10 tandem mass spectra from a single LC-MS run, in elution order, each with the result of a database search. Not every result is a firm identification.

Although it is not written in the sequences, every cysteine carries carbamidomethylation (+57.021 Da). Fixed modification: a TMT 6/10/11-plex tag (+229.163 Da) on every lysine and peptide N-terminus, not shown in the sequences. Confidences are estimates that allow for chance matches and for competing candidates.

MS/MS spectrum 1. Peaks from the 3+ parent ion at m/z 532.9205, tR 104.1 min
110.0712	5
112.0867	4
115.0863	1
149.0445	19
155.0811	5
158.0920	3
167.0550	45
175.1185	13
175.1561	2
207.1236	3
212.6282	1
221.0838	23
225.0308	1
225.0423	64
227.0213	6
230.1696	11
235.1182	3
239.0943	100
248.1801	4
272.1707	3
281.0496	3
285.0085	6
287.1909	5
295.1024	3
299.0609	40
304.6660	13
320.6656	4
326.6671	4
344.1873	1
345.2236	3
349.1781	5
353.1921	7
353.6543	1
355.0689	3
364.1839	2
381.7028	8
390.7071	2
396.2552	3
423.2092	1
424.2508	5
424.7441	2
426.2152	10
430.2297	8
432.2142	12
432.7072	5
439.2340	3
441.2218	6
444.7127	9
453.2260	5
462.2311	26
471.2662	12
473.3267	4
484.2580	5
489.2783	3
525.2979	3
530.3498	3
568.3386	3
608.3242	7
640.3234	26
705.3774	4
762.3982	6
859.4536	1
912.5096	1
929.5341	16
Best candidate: GHTDPGPHGS[Phospho]GIR
ID confidence: 0.99
Identified fragments:
  110.0712 Imm-H
  112.0867 Imm-R-NH3
  158.0920 y(1)-NH3
  175.1185 y(1)
  212.6282 b(2)^2
  230.1696 cleaved tag
  287.1909 b(1)
  304.6660 y(6)-H3PO4^2
  320.6656 b(4)^2
  345.2236 y(3)
  353.1921 y(7)-H3PO4^2
  353.6543 y(6)^2
  381.7028 y(8)-H3PO4^2
  396.2552 a(2)
  424.2508 b(2)
  430.2297 y(9)-H3PO4^2
  471.2662 y(5)-H3PO4
  525.2979 b(3)
  608.3242 y(6)-H3PO4
  640.3234 b(4)
  705.3774 y(7)-H3PO4
  762.3982 y(8)-H3PO4
  859.4536 y(9)-H3PO4

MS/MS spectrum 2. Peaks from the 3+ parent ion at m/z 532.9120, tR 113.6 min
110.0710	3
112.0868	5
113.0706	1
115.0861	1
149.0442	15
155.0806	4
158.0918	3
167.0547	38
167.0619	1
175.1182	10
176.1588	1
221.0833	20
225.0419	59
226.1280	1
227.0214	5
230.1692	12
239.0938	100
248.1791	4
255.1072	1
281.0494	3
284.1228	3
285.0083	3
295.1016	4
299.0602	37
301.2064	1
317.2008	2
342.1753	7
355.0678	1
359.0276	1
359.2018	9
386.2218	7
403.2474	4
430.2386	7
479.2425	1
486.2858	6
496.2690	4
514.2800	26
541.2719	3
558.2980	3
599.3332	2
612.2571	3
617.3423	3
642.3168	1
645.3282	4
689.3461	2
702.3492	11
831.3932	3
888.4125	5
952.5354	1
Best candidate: SS[Phospho]QPGEGSQAPSR
ID confidence: 0.95
Identified fragments:
  112.0868 Imm-R-NH3
  158.0918 y(1)-NH3
  175.1182 y(1)
  230.1692 cleaved tag
  284.1228 int PGE
  317.2008 b(1)
  342.1753 y(3)-NH3
  359.2018 y(3)
  386.2218 b(2)-H3PO4
  430.2386 y(4)
  514.2800 b(3)-H3PO4
  541.2719 y(5)-NH3
  558.2980 y(5)
  612.2571 b(3)
  645.3282 y(6)
  702.3492 y(7)
  831.3932 y(8)
  888.4125 y(9)

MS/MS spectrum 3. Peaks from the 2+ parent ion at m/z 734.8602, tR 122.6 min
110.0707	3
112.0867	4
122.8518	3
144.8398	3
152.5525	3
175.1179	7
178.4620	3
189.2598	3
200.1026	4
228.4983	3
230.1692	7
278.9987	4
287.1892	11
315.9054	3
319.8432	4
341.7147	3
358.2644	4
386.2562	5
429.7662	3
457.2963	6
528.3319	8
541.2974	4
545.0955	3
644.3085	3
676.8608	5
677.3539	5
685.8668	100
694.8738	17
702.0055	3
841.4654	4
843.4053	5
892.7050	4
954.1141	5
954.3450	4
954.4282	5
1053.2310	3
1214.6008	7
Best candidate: GVAAAQGGGGS[Phospho]TAR
ID confidence: 0.60
Other candidates: GVAAAQGGGGST[Phospho]AR [0.35]
Identified fragments for the first candidate:
  112.0867 Imm-R-NH3
  175.1179 y(1)
  200.1026 int AQ
  230.1692 cleaved tag
  287.1892 b(1)
  358.2644 a(2)
  386.2562 b(2)
  457.2963 b(3)
  528.3319 b(4)
  644.3085 y(8)-H3PO4
  685.8668 p-H3PO4^2
  841.4654 b(8)
  843.4053 y(10)-H3PO4

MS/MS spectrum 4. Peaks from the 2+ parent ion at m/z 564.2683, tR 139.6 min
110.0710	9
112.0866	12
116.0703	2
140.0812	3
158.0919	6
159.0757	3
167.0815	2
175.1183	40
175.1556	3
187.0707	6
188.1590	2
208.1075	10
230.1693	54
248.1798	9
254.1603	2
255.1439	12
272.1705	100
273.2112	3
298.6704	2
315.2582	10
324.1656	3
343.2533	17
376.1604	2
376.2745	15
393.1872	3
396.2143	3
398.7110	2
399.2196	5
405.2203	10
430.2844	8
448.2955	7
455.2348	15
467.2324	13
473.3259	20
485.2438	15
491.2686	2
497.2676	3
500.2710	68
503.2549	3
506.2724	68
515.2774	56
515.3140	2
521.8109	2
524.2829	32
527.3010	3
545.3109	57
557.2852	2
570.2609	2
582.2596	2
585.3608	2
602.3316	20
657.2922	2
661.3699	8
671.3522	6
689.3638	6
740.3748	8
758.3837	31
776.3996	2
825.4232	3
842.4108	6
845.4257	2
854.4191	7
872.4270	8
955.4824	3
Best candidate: LSDGSS[Phospho]PR
ID confidence: 0.99
Identified fragments:
  112.0866 Imm-R-NH3
  158.0919 y(1)-NH3
  175.1183 y(1)
  230.1693 cleaved tag
  254.1603 y(2)-H2O
  255.1439 y(2)-NH3
  272.1705 y(2)
  315.2582 a(1)
  343.2533 b(1)
  430.2844 b(2)
  485.2438 y(5)-H3PO4
  515.2774 p-H3PO4^2
  527.3010 b(3)-H2O
  545.3109 b(3)
  602.3316 b(4)
  661.3699 a(5)
  671.3522 b(5)-H2O
  689.3638 b(5)
  758.3837 b(6)-H3PO4

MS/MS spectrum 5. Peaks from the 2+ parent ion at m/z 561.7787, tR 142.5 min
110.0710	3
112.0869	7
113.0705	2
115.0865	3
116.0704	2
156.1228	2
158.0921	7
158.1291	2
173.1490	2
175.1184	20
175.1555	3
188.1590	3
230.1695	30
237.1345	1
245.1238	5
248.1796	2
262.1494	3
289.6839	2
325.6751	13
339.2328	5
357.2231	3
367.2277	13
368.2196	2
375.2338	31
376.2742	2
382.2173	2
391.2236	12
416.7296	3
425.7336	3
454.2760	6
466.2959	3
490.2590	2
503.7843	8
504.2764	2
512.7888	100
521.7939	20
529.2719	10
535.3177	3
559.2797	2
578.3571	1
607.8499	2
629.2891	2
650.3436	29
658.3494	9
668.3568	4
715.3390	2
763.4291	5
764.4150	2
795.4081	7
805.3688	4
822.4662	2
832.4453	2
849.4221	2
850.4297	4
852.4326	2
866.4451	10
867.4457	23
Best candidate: HVS[Phospho]DLSR
ID confidence: 0.99
Identified fragments:
  110.0710 Imm-H
  112.0869 Imm-R-NH3
  158.0921 y(1)-NH3
  175.1184 y(1)
  230.1695 cleaved tag
  245.1238 y(2)-NH3
  262.1494 y(2)
  325.6751 b(4)-H3PO4^2
  339.2328 a(1)
  357.2231 y(3)-H2O
  367.2277 b(1)
  375.2338 y(3)
  382.2173 b(5)-H3PO4^2
  425.7336 b(6)-H3PO4^2
  466.2959 b(2)
  490.2590 y(4)
  512.7888 p-H3PO4^2
  535.3177 b(3)-H3PO4
  559.2797 y(5)-H3PO4
  650.3436 b(4)-H3PO4
  658.3494 y(6)-H3PO4
  763.4291 b(5)-H3PO4

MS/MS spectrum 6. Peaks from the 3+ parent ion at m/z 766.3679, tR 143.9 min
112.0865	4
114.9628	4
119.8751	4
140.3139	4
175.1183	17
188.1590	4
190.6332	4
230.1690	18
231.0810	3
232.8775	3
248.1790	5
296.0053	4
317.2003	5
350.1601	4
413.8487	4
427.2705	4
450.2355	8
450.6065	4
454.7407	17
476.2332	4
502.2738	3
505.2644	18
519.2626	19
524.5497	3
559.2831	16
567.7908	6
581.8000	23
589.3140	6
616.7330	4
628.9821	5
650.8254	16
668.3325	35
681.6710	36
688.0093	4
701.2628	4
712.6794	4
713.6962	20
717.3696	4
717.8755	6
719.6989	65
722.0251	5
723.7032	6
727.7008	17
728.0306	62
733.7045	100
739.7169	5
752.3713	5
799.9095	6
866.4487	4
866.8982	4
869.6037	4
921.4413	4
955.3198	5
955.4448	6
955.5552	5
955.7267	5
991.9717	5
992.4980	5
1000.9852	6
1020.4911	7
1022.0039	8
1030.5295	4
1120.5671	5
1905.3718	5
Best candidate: SGAGSYREPPS[Phospho]PSRPESAR
ID confidence: 0.98
Identified fragments:
  112.0865 Imm-R-NH3
  175.1183 y(1)
  230.1690 cleaved tag
  317.2003 b(1)
  450.2355 y(8)^2
  454.7407 b(7)^2
  502.2738 b(4)
  519.2626 b(8)^2
  559.2831 y(5)
  567.7908 b(9)^2
  581.8000 y(11)-H3PO4^2
  589.3140 b(5)
  650.8254 b(11)-H3PO4^2
  733.7045 p-H3PO4^3
  752.3713 b(6)
  1020.4911 b(8)-NH3

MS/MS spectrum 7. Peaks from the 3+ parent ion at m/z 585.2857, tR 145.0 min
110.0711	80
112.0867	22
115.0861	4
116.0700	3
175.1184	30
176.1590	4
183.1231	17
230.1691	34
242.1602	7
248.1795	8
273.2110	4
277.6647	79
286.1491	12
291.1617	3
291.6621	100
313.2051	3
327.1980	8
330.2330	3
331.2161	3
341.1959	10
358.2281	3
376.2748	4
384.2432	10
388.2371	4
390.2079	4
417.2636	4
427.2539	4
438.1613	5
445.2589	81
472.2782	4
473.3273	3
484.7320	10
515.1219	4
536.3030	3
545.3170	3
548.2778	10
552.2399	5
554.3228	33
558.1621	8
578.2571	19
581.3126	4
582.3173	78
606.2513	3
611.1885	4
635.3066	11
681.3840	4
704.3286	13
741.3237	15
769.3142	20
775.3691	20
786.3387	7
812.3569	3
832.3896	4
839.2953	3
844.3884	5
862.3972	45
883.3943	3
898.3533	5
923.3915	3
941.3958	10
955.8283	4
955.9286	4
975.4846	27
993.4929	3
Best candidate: TGGHVLSAS[Phospho]SGTGASR
ID confidence: 0.95
Identified fragments:
  110.0711 Imm-H
  112.0867 Imm-R-NH3
  175.1184 y(1)
  230.1691 cleaved tag
  291.6621 b(4)^2
  331.2161 b(1)
  341.1959 b(5)^2
  388.2371 b(2)
  390.2079 y(4)
  417.2636 a(3)
  445.2589 b(3)
  548.2778 y(6)
  554.3228 a(4)
  578.2571 y(12)-NH3^2
  582.3173 b(4)
  635.3066 y(7)
  681.3840 b(5)
  704.3286 y(8)-H3PO4
  775.3691 y(9)-H3PO4
  862.3972 y(10)-H3PO4
  975.4846 y(11)-H3PO4

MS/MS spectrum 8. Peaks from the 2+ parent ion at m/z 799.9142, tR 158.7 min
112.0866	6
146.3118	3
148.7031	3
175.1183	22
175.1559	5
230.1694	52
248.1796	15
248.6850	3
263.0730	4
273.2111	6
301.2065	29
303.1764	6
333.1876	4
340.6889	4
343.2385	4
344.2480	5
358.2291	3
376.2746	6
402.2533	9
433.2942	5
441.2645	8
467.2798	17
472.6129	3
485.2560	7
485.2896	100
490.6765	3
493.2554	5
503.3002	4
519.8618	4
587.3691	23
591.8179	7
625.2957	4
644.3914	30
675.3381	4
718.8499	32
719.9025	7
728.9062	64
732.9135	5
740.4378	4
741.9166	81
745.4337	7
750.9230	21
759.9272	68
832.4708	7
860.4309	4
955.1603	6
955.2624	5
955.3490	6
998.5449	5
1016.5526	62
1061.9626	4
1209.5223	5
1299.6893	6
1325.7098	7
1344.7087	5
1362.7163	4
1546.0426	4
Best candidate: ATT[Phospho]PSSTGPGGK
ID confidence: 0.90
Other candidates: ATTPS[Phospho]STGPGGK [0.10]
Identified fragments for the first candidate:
  230.1694 cleaved tag
  273.2111 a(1)
  301.2065 b(1)
  376.2746 y(1)
  402.2533 b(2)
  433.2942 y(2)
  485.2896 b(3)-H3PO4
  587.3691 y(4)
  644.3914 y(5)
  745.4337 y(6)
  750.9230 p-H3PO4^2
  832.4708 y(7)
  998.5449 y(9)-H2O
  1016.5526 y(9)

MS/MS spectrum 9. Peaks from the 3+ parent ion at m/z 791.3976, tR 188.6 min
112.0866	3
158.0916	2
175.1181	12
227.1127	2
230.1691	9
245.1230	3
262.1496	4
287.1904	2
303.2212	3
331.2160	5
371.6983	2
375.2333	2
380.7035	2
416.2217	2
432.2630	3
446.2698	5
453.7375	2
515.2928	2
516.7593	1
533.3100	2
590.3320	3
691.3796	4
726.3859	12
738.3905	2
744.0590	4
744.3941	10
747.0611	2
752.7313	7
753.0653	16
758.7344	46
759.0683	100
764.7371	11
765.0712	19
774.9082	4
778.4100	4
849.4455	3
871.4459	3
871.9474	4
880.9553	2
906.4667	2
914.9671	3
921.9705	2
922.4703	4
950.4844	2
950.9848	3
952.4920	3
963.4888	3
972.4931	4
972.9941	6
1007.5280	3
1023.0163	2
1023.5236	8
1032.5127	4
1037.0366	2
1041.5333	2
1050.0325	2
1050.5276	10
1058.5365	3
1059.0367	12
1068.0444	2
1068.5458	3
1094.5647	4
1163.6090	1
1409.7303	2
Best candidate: TTTGTSAGGSLAASRPNS[Phospho]ALSR
ID confidence: 0.95
Identified fragments:
  112.0866 Imm-R-NH3
  158.0916 y(1)-NH3
  175.1181 y(1)
  230.1691 cleaved tag
  245.1230 y(2)-NH3
  262.1496 y(2)
  303.2212 a(1)
  331.2160 b(1)
  375.2333 y(3)
  432.2630 b(2)
  446.2698 y(4)
  533.3100 b(3)
  590.3320 b(4)
  691.3796 b(5)
  726.3859 y(7)-H3PO4
  758.7344 p-H3PO4^3
  759.0683 p-H3PO4^3 isotope
  774.9082 b(15)^2
  778.4100 b(6)
  849.4455 b(7)
  871.4459 b(17)-H2O^2
  871.9474 b(17)-NH3^2
  906.4667 b(8)
  914.9671 b(18)-H3PO4^2
  921.9705 y(20)-H3PO4^2
  922.4703 y(20)-H3PO4^2 isotope
  950.4844 b(19)-H3PO4^2
  950.9848 b(19)-H3PO4^2 isotope
  963.4888 b(9)
  972.4931 y(21)-H3PO4^2
  972.9941 y(21)-H3PO4^2 isotope
  1032.5127 b(10)-H2O
  1050.5276 b(10)
  1163.6090 b(11)

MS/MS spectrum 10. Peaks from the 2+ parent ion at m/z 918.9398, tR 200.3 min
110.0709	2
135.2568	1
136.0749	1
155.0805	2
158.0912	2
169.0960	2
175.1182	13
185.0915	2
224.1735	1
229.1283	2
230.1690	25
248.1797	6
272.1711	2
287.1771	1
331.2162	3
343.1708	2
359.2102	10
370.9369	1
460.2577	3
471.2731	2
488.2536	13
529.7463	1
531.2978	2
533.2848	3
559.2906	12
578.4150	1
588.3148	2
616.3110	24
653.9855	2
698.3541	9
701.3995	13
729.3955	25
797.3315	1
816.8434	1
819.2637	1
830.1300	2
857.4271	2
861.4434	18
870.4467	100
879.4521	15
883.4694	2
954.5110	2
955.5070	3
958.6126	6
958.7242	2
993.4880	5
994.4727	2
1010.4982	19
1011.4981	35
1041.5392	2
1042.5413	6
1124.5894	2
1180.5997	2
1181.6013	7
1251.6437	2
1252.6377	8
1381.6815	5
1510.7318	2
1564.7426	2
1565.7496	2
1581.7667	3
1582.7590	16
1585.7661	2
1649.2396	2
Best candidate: EEAGLPGASPS[Phospho]ATNAR
ID confidence: 0.55
Other candidates: EEAGLPGASPSAT[Phospho]NAR [0.40]
Identified fragments for the first candidate:
  158.0912 y(1)-NH3
  175.1182 y(1)
  229.1283 y(2)-NH3
  230.1690 cleaved tag
  331.2162 a(1)
  343.1708 y(3)-NH3
  359.2102 b(1)
  460.2577 a(2)
  488.2536 b(2)
  531.2978 a(3)
  559.2906 b(3)
  588.3148 a(4)
  616.3110 b(4)
  698.3541 y(7)-H3PO4
  701.3995 a(5)
  729.3955 b(5)
  883.4694 b(7)
  954.5110 b(8)
  1010.4982 y(11)-H3PO4
  1041.5392 b(9)
  1180.5997 y(13)-H3PO4
  1251.6437 y(14)-H3PO4

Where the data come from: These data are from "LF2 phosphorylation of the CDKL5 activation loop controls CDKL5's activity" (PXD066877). The origin of the sample is Chlamydomonas reinhardtii. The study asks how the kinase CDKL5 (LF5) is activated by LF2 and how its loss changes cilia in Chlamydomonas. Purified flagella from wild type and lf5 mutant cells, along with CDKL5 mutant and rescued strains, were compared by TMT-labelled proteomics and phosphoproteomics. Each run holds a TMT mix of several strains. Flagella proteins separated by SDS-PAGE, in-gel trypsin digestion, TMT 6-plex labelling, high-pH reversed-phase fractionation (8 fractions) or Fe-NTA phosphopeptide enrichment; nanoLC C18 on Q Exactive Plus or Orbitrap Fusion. Recorded for this sample: method: TMT 6-plex, Q Exactive Plus. Protease for the digest: trypsin. Fragmentation = HCD.